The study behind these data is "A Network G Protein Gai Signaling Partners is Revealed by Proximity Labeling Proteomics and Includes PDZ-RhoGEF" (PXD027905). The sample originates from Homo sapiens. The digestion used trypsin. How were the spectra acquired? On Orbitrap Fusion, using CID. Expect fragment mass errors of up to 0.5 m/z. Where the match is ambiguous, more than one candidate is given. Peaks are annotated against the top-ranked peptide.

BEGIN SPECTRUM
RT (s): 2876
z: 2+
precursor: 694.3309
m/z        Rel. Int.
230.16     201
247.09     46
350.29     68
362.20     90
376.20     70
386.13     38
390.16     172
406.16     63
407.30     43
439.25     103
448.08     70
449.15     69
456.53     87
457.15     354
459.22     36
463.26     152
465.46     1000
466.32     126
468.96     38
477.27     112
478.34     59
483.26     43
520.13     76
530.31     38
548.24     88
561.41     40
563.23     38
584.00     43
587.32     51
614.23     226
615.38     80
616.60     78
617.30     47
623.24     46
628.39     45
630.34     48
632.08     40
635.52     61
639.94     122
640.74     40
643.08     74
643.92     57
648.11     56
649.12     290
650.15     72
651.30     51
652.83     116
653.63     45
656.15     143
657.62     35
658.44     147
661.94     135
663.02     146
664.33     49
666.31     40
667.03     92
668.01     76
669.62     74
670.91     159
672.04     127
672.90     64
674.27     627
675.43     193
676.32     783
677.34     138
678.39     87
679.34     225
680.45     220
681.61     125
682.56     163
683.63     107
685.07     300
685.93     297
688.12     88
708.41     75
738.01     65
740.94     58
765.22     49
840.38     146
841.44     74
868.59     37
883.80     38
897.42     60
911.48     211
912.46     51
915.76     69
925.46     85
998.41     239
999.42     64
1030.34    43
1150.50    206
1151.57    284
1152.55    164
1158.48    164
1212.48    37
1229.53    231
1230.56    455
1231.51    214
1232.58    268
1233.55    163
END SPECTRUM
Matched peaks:
- 376.20: y1 +K[TMT6plex]
- 463.26: y2 +S
- 623.24: y3 +C[Carbamidomethyl]
- 840.38: y5 +C[Carbamidomethyl]G
- 911.48: y6 +A
- 456.53: y6^2+
- 998.41: y7 +S
- 390.16: b1 +[TMT6plex]-C[Carbamidomethyl]
- 477.27: b2 +S
- 548.24: b3 +A
- 708.41: b4 +C[Carbamidomethyl]
- 765.22: b5 +G
- 925.46: b6 +C[Carbamidomethyl]
- 459.22: b2-18
- 530.31: b3-18
- 362.20: a1
- 841.44: y5 iso1
- 912.46: y6 iso1
- 999.42: y7 iso1
Best candidate: [TMT6plex]-C[Carbamidomethyl]SAC[Carbamidomethyl]GC[Carbamidomethyl]SK[TMT6plex]
Reliability: 0.99
Next best: none found
Formula: C48[13C]8H96N14[15N]2O18S3
Explained intensity: 14%
Protein match: Calpain-15 (CAPN15, O75808)